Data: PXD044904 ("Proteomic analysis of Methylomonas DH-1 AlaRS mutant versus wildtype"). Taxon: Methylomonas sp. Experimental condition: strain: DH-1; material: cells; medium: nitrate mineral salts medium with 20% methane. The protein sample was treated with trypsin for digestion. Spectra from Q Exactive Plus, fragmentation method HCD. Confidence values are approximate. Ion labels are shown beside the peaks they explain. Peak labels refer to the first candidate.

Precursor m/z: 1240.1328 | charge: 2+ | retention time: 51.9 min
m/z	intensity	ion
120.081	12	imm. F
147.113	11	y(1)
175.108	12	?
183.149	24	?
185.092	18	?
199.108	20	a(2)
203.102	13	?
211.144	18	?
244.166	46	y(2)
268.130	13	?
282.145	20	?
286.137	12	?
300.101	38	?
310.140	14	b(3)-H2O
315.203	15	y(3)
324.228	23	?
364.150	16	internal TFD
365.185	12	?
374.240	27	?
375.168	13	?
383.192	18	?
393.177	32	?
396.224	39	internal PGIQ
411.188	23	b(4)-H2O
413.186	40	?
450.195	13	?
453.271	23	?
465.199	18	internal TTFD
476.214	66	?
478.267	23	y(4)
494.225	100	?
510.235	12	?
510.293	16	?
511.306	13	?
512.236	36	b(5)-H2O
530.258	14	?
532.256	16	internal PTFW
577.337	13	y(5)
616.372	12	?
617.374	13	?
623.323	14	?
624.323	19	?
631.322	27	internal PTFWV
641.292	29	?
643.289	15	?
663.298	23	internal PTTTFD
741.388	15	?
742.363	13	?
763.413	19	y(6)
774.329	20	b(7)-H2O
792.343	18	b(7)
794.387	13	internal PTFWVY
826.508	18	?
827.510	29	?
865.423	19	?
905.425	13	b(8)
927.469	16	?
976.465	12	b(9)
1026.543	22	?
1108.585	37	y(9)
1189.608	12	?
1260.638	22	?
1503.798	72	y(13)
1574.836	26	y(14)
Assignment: EPTTTFDIAPGIQPTFWVYAPK
Confidence in the match: probable, 90%
Other possibilities: nothing close
Elemental formula: C119H171N25O33
Calculated monoisotopic mass: 2478.2471 Da
Order not shown by the fragments: E1-D7, P10-Q13, P14-F16